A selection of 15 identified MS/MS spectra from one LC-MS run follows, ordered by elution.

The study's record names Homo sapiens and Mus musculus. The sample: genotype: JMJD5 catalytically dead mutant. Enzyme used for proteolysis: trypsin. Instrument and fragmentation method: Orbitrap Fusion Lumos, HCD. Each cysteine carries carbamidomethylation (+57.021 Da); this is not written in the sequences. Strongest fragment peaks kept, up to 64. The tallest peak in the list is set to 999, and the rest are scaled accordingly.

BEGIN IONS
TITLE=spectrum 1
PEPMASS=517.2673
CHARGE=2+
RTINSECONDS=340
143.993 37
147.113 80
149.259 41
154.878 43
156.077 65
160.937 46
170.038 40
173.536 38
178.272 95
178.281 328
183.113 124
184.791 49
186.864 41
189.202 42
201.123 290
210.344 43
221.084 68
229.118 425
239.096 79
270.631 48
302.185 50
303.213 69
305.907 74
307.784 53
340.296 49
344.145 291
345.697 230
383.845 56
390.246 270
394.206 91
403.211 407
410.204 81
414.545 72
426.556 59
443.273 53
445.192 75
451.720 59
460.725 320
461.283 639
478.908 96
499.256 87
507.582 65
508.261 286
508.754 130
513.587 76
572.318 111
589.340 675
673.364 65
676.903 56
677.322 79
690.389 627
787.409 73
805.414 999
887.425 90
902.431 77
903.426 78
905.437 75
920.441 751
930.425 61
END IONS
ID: LDDTQASRK - very high
PTMs: none
Calculated mass: 1032.5200 Da
Precursor mass error: +0.1 ppm
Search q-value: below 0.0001
Peak identities: 147.113 y1, 201.123 a2, 229.118 b2, 303.213 y2, 344.145 b3, 345.697 y6^2+, 390.246 y3, 394.206 y7-18^2+, 403.211 y7^2+, 443.273 y4-18, 445.192 b4, 451.720 y8-18^2+, 460.725 y8^2+, 461.283 y4, 508.261 precursor-18^2+, 508.754 precursor-17^2+, 572.318 y5-17, 589.340 y5, 673.364 y6-17, 690.389 y6, 787.409 y7-18, 805.414 y7, 887.425 b8, 902.431 y8-18, 903.426 y8-18 13C, 920.441 y8

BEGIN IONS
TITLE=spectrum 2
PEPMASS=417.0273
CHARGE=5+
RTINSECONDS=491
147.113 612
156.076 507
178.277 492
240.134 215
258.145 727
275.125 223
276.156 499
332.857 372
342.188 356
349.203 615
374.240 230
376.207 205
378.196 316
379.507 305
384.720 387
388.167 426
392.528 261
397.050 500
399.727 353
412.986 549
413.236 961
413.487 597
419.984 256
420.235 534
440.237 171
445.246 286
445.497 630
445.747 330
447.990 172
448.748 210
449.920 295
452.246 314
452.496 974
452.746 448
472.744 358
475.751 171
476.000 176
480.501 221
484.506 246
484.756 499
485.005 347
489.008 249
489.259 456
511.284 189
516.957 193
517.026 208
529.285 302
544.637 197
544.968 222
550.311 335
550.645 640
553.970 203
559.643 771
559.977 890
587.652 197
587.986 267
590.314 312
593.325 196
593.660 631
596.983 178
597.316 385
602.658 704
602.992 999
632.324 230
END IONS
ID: RRGRNQQQIARPSQEEK - very high
PTMs: none
Calculated mass: 2080.0998 Da
Precursor mass error: +0.1 ppm
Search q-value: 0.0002
Organism: Mus musculus
Peak identities: 147.113 y1, 258.145 y2-18, 276.156 y2, 342.188 b8^3+, 376.207 b6-17^2+, 384.720 b6^2+, 440.237 b7-17^2+, 448.748 b7^2+, 472.744 y8^2+, 516.957 b13^3+, 529.285 y9^2+, 559.643 b14^3+, 559.977 b14^3+ 13C, 602.658 b15^3+, 602.992 b15^3+ 13C

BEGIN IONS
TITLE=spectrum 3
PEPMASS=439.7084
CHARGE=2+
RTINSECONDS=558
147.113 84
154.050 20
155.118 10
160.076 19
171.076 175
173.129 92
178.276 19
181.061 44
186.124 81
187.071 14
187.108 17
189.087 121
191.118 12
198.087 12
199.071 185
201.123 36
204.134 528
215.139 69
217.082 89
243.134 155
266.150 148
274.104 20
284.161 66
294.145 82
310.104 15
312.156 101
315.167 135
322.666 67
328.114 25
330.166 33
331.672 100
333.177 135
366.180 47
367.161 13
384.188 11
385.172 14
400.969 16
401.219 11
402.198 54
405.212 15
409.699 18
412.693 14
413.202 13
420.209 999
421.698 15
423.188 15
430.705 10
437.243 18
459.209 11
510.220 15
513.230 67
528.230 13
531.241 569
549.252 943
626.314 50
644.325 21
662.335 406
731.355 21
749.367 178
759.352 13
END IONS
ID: ESLESEGK - very high
PTMs: none
Calculated mass: 877.4029 Da
Precursor mass error: -0.7 ppm
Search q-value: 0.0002
Organism: Homo sapiens
Peak identities: 147.113 y1, 173.129 int SL-28, 186.124 y2-18, 187.071 int EG, 187.108 y2-17, 189.087 a2, 199.071 b2-18, 201.123 int SL, 204.134 y2, 215.139 int LE-28, 217.082 b2, 243.134 int LE, 274.104 int SEG, 312.156 b3-18, 315.167 y3-18, 322.666 y6-18^2+, 330.166 b3, 331.672 y6^2+, 333.177 y3, 366.180 y7-18^2+, 402.198 y4-18, 420.209 y4, 430.705 precursor-18^2+, 459.209 b4, 528.230 b5-18, 531.241 y5-18, 549.252 y5, 644.325 y6-18, 662.335 y6, 731.355 y7-18, 749.367 y7

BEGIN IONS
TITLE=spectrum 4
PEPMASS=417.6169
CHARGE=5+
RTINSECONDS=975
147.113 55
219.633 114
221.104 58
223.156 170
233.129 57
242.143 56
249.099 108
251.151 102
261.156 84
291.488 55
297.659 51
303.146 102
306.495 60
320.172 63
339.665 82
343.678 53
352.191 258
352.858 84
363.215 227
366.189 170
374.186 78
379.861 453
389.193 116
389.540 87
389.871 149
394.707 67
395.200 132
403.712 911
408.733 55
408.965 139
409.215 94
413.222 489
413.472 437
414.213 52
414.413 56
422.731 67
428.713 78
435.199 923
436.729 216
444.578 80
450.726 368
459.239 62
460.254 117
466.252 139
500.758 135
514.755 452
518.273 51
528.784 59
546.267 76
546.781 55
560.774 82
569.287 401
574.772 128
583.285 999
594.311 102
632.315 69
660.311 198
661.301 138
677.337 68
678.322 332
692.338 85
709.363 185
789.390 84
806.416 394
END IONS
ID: YRDARTHQHIPYRENK - very high
PTMs: none
Calculated mass: 2083.0460 Da
Precursor mass error: +1.0 ppm
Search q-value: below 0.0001
Peak identities: 147.113 y1, 223.156 int HI-28, 251.151 int HI, 261.156 y2, 303.146 b2-17, 320.172 b2, 352.858 y8^3+, 389.193 b9^3+, 394.707 y6-18^2+, 395.200 y6-17^2+, 403.712 y6^2+, 414.213 precursor-17^5+, 414.413 precursor-17^5+ 13C, 435.199 b3, 450.726 b7^2+, 459.239 b11^3+, 460.254 y7^2+, 466.252 int ARTH, 514.755 b8^2+, 528.784 y8^2+, 546.267 int PYRE, 574.772 b9-17^2+, 583.285 b9^2+, 660.311 int PYREN, 692.338 y5-17, 709.363 y5, 789.390 y6-17, 806.416 y6

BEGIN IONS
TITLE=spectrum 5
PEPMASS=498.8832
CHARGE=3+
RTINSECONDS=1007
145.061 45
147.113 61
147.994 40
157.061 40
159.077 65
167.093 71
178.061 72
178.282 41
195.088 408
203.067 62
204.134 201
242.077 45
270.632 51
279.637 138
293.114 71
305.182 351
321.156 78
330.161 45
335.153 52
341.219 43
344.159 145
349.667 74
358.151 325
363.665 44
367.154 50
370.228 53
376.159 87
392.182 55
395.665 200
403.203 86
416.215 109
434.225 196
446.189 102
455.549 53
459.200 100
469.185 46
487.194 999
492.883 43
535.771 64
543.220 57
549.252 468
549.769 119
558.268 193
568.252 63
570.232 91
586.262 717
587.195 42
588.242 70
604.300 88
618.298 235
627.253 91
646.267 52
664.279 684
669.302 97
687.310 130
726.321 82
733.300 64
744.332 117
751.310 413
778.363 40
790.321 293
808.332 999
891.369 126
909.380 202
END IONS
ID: GHYEVTGSDDETGK - very high
PTMs: none
Calculated mass: 1493.6270 Da
Precursor mass error: +0.5 ppm
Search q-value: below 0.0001
Organism: Homo sapiens
Peak identities: 145.061 int GS, 147.113 y1, 159.077 int TG, 167.093 a2, 195.088 b2, 203.067 int SD, 204.134 y2, 293.114 int YE, 305.182 y3, 335.153 b6-18^2+, 344.159 b6^2+, 358.151 b3, 363.665 b7-18^2+, 367.154 y7-18^2+, 376.159 y7^2+, 392.182 int YEV, 395.665 y8-18^2+, 416.215 y4-18, 434.225 y4, 446.189 y9-18^2+, 459.200 a4, 469.185 b4-18, 487.194 b4, 492.883 precursor-18^3+, 549.252 y5, 558.268 a5, 568.252 b5-18, 586.262 b5, 664.279 y6, 669.302 b6-18, 687.310 b6, 726.321 b7-18, 733.300 y7-18, 744.332 b7, 751.310 y7, 790.321 y8-18, 808.332 y8, 891.369 y9-18, 909.380 y9

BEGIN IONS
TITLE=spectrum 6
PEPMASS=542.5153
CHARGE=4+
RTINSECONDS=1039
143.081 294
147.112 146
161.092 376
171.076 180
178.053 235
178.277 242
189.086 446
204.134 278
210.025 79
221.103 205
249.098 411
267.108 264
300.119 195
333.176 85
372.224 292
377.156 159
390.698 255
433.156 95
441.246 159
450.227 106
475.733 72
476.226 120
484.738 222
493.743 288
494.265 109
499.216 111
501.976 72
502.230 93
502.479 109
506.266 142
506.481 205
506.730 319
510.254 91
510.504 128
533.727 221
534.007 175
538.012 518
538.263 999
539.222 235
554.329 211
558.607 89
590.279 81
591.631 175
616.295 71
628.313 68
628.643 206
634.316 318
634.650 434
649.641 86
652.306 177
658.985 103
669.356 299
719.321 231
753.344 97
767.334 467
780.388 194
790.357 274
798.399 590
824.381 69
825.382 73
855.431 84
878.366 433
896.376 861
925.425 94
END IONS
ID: EHQVVRNEEQKAEQEEGK - very high
PTMs: none
Calculated mass: 2166.0301 Da
Precursor mass error: +0.9 ppm
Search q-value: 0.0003
Peak identities: 147.112 y1, 204.134 y2, 249.098 b2-18, 267.108 b2, 333.176 y3, 377.156 b3-18, 476.226 b4-18, 510.254 y17^4+, 510.504 y17^4+ 13C, 538.012 precursor-18^4+, 538.263 precursor-17^4+, 558.607 y14^3+, 590.279 y5, 591.631 y15^3+, 616.295 b10-18^2+, 634.316 y16^3+, 634.650 y16^3+ 13C, 719.321 y6, 780.388 b13-18^2+, 790.357 y7

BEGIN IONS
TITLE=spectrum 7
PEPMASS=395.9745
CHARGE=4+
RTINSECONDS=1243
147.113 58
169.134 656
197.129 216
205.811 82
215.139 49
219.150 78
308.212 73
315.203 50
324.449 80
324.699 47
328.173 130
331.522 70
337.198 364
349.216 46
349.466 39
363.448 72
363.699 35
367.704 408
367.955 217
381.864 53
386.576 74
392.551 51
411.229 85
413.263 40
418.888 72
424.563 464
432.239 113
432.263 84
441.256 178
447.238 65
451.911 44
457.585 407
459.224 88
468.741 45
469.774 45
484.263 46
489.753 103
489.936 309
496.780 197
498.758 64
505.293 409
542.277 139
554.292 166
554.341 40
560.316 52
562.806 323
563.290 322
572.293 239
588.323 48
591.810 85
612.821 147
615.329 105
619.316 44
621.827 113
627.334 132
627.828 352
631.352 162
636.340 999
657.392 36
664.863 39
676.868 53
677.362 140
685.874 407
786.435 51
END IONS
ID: IPVFDAGHERRRK - very high
PTMs: none
Calculated mass: 1579.8695 Da
Precursor mass error: -0.4 ppm
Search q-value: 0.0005
Peak identities: 147.113 y1, 169.134 int PV-28, 197.129 int PV, 205.811 y4^3+, 308.212 y4^2+, 337.198 y8^3+, 367.704 y12^4+, 367.955 y12^4+ 13C, 424.563 y10^3+, 457.585 y11^3+, 459.224 int PVFD, 469.774 y7^2+, 489.936 y12^3+, 496.780 y8-17^2+, 505.293 y8^2+, 554.292 b5-18, 562.806 y9^2+, 627.334 y10-18^2+, 627.828 y10-17^2+, 636.340 y10^2+, 676.868 y11-18^2+, 677.362 y11-17^2+, 685.874 y11^2+

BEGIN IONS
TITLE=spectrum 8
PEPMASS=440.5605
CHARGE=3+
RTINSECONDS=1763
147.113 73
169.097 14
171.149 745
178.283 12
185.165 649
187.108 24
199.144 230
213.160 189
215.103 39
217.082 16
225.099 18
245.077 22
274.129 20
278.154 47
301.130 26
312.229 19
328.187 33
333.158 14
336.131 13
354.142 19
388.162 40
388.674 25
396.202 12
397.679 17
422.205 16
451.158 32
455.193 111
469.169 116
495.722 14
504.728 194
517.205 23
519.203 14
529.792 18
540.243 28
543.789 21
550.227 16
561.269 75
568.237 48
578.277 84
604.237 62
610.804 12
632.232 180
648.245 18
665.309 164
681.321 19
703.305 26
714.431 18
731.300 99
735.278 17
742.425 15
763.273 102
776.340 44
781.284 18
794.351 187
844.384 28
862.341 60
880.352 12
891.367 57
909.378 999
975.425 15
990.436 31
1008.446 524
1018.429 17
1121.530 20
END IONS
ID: VVIVDESHYMK - very high
PTMs: none
Calculated mass: 1318.6591 Da
Precursor mass error: +0.4 ppm
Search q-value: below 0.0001
Peak identities: 147.113 y1, 171.149 a2, 185.165 int VI-28, 187.108 int VD-28, 199.144 b2, 213.160 int VI, 215.103 int VD, 217.082 int ES, 225.099 int SH, 245.077 int DE, 278.154 y2, 301.130 int HY, 312.229 b3, 328.187 int IVD, 333.158 y5^2+, 336.131 int ESH-18, 354.142 int ESH, 388.162 int SHY, 388.674 y6-18^2+, 397.679 y6^2+, 455.193 y7^2+, 469.169 int DESH, 495.722 y8-18^2+, 504.728 y8^2+, 517.205 int ESHY, 519.203 int SHYM, 561.269 y9^2+, 578.277 y4, 610.804 y10^2+, 665.309 y5, 776.340 y6-18, 794.351 y6, 891.367 y7-18, 909.378 y7, 990.436 y8-18, 1008.446 y8, 1121.530 y9

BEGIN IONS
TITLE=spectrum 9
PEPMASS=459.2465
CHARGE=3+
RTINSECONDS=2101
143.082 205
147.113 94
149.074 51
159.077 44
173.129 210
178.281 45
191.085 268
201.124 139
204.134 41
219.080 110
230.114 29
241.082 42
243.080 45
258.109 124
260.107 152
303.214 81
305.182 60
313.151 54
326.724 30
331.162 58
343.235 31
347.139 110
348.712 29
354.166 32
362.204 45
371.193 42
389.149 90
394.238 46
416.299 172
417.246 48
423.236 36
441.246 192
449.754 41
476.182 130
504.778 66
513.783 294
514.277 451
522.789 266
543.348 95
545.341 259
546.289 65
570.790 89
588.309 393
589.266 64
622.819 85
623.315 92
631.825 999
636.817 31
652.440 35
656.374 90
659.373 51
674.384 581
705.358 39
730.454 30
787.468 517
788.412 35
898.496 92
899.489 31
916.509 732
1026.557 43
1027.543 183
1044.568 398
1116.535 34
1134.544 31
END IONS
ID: ISMQELEELRK - very high
PTMs: none
Calculated mass: 1374.7177 Da
Precursor mass error: -0.0 ppm
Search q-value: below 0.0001
Organism: Homo sapiens
Peak identities: 147.113 y1, 173.129 a2, 191.085 int SM-28, 201.124 b2, 219.080 int SM, 230.114 int QE-28, 258.109 int QE, 260.107 int MQ, 303.214 y2, 347.139 int SMQ, 371.193 int QEL, 389.149 int MQE, 394.238 y6^2+, 416.299 y3, 449.754 y7-18^2+, 476.182 int SMQE, 513.783 y8-18^2+, 514.277 y8-17^2+, 522.789 y8^2+, 545.341 y4, 588.309 y9^2+, 589.266 b5, 622.819 y10-18^2+, 623.315 y10-17^2+, 631.825 y10^2+, 656.374 y5-18, 674.384 y5, 787.468 y6, 898.496 y7-18, 899.489 y7-17, 916.509 y7, 1026.557 y8-18, 1027.543 y8-17, 1044.568 y8

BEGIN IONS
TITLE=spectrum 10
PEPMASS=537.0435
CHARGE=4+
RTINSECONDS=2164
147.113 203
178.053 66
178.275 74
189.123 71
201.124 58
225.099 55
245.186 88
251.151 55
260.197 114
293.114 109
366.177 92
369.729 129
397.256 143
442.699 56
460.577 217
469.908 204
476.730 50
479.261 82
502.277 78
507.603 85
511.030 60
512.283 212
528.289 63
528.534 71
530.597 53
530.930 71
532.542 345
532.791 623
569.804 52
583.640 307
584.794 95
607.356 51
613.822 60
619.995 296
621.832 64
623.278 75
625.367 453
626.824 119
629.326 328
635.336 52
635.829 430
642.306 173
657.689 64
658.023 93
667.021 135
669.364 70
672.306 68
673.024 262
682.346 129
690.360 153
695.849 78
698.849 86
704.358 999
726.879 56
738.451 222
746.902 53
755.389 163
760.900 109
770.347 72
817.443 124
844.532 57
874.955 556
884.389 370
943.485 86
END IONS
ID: NERSANVERLTHLIDHLK - high
PTMs: none
Calculated mass: 2144.1450 Da
Precursor mass error: -0.1 ppm
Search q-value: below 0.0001
Organism: Homo sapiens
Peak identities: 147.113 y1, 251.151 int HL, 260.197 y2, 366.177 int IDH, 369.729 y6^2+, 397.256 y3, 469.908 b12^3+, 479.261 int HLID, 507.603 b13^3+, 512.283 y4, 532.542 precursor-18^4+, 532.791 precursor-17^4+, 583.640 b15^3+, 607.356 y5-18, 625.367 y5, 626.824 b11-18^2+, 629.326 b16^3+, 635.829 b11^2+, 667.021 b17^3+, 672.306 b6, 695.849 b12-17^2+, 704.358 b12^2+, 738.451 y6, 760.900 b13^2+, 817.443 b14^2+, 874.955 b15^2+, 943.485 b16^2+

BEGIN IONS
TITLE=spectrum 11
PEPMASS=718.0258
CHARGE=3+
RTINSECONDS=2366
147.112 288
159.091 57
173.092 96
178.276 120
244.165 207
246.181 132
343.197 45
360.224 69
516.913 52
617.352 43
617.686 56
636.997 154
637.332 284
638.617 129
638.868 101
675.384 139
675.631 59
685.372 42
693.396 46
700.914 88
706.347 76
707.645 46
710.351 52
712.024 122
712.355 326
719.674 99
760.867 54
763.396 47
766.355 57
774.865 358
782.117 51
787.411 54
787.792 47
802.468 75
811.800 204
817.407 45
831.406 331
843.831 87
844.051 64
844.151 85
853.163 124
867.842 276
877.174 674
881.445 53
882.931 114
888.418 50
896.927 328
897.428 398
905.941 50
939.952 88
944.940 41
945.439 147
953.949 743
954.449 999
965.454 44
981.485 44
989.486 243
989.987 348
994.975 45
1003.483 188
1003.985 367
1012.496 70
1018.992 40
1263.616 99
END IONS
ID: QDMARQLREYQELMNVK - high
PTMs: none
Calculated mass: 2151.0565 Da
Precursor mass error: -0.4 ppm
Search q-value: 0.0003
Peak identities: 147.112 y1, 246.181 y2, 343.197 y3-17, 360.224 y3, 636.997 y15^3+, 637.332 y15^3+ 13C, 712.024 precursor-18^3+, 712.355 precursor-17^3+, 766.355 b12-17^2+, 774.865 b12^2+, 831.406 b13^2+, 888.418 b14-17^2+, 896.927 b14^2+, 897.428 b14^2+ 13C, 944.940 b15-18^2+, 945.439 b15-17^2+, 953.949 b15^2+, 954.449 b15^2+ 13C, 994.975 b16-17^2+, 1003.483 b16^2+, 1003.985 y16-17^2+, 1012.496 y16^2+

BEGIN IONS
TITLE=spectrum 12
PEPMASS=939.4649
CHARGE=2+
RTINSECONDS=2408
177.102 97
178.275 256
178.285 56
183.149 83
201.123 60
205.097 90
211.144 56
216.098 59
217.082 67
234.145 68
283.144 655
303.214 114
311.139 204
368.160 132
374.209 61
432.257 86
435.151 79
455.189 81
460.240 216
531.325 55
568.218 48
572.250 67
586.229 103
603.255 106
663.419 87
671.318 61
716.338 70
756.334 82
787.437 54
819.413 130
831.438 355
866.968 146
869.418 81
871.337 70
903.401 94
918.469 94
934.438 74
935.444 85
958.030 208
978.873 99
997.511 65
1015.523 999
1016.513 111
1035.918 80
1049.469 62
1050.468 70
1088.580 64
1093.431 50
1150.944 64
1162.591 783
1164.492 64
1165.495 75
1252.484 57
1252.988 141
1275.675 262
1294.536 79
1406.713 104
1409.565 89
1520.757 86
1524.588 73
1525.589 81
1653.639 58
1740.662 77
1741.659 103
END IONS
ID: AASQNMIFPSPGSCAVLK - high
PTMs: only the fixed ones
Calculated mass: 1876.9175 Da
Precursor mass error: -1.2 ppm
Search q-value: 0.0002
Peak identities: 455.189 b5-17, 572.250 int PGSCAV, 586.229 b6-17, 603.255 b6, 716.338 b7, 831.438 y8, 918.469 y9, 997.511 y10-18, 1015.523 y10, 1162.591 y11, 1275.675 y12, 1406.713 y13, 1520.757 y14
Probable co-eluting peptide: YFGFDDLSESEDDEDDDCQVERK (3+, m/z 938.37): 303.214 y2, 311.139 b2, 368.160 b3, 432.257 y3, 531.325 y4, 819.413 y6, 934.438 y7, 1049.469 y8, 1164.492 y9

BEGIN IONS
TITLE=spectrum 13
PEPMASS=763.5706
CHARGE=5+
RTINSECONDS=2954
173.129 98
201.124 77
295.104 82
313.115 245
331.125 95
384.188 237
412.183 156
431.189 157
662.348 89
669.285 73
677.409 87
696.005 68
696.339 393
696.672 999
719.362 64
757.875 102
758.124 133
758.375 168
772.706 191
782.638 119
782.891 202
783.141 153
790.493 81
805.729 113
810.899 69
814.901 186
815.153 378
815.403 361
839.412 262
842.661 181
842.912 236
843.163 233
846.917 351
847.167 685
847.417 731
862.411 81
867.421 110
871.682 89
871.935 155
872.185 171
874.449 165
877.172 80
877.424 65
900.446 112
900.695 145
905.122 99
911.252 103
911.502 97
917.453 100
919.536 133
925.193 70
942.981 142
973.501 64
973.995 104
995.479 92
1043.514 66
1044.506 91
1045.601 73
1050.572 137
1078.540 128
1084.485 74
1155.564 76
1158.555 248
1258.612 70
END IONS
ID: ESNVQEVRCPVTVCGDVHGQFHDLMELFRIGGK - high
PTMs: only the fixed ones
Calculated mass: 3812.8185 Da
Precursor mass error: -0.5 ppm
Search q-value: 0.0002
Peak identities: 313.115 b3-18, 331.125 b3, 412.183 b4-18, 669.285 b6-18, 677.409 y6, 719.362 y19^3+, 772.706 y20^3+, 790.493 y7, 805.729 y21^3+, 839.412 y22^3+, 874.449 y15^2+, 919.536 y8, 942.981 y16^2+, 1050.572 y9, 1078.540 y19^2+, 1084.485 b9-18, 1158.555 y20^2+, 1258.612 y22^2+

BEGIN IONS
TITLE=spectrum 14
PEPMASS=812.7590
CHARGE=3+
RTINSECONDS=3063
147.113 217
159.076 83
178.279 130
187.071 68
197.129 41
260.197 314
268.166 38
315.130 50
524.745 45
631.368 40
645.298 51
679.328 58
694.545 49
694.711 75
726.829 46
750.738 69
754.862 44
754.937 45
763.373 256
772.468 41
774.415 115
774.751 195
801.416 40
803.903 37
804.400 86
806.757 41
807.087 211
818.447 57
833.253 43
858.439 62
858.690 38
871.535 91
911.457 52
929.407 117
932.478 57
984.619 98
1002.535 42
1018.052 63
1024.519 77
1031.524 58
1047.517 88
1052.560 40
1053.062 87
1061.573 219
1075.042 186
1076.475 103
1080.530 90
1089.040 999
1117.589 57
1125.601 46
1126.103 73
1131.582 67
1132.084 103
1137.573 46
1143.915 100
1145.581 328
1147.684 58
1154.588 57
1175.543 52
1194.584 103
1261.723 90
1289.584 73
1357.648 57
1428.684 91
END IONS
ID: DAQSNAARDFVNYLVRINEIK - very high
PTMs: none
Calculated mass: 2435.2557 Da
Precursor mass error: -0.2 ppm
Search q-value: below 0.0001
Organism: Homo sapiens
Peak identities: 147.113 y1, 159.076 a2, 187.071 b2, 260.197 y2, 315.130 b3, 631.368 y10^2+, 645.298 b12^2+, 726.829 b13^2+, 750.738 y19^3+, 772.468 y6, 774.415 y20^3+, 774.751 y20^3+ 13C, 806.757 precursor-18^3+, 807.087 precursor-17^3+, 871.535 y7, 929.407 b9, 984.619 y8, 1018.052 y17^2+, 1024.519 b18^2+, 1052.560 y18-18^2+, 1053.062 y18-17^2+, 1061.573 y18^2+, 1076.475 b10, 1080.530 b19-17^2+, 1089.040 b19^2+, 1125.601 y19^2+, 1126.103 y19^2+ 13C, 1145.581 b20^2+, 1147.684 y9, 1175.543 b11, 1261.723 y10, 1289.584 b12

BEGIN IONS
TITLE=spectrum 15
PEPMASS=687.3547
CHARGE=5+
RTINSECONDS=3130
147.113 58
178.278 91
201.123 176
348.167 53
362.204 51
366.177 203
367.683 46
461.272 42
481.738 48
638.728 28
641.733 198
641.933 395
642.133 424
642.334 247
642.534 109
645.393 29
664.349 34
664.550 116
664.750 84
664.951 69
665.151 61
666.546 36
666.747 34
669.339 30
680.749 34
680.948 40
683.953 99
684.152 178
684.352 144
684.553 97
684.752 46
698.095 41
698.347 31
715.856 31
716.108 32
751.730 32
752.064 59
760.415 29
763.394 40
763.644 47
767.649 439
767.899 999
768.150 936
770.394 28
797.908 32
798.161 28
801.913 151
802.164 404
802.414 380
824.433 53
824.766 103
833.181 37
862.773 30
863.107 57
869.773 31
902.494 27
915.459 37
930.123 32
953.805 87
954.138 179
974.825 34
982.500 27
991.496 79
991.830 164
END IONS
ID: DLHPRDIDAFWLQRQLSRFYDDAIVSQK - high
PTMs: none
Calculated mass: 3431.7375 Da
Precursor mass error: -0.1 ppm
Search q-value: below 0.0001
Peak identities: 147.113 y1, 201.123 a2, 348.167 b3-18, 362.204 y3, 366.177 b3, 367.683 b6^2+, 461.272 y4, 481.738 b8^2+, 641.733 y26^5+, 641.933 y26^5+ 13C, 642.133 y26^5+ 13C2, 642.334 y26^5+ 13C3, 645.393 y6, 664.349 y27^5+, 664.550 y27^5+ 13C, 664.750 y27^5+ 13C2, 664.951 y27^5+ 13C3, 683.953 precursor-17^5+, 684.152 precursor-17^5+ 13C, 684.352 precursor-17^5+ 13C2, 684.553 precursor-17^5+ 13C3, 751.730 y18^3+, 752.064 y18^3+ 13C, 760.415 y7, 824.433 y20^3+, 824.766 y20^3+ 13C, 862.773 y21^3+, 863.107 y21^3+ 13C, 930.123 b22^3+, 953.805 b23^3+, 954.138 b23^3+ 13C, 991.496 b24^3+, 991.830 b24^3+ 13C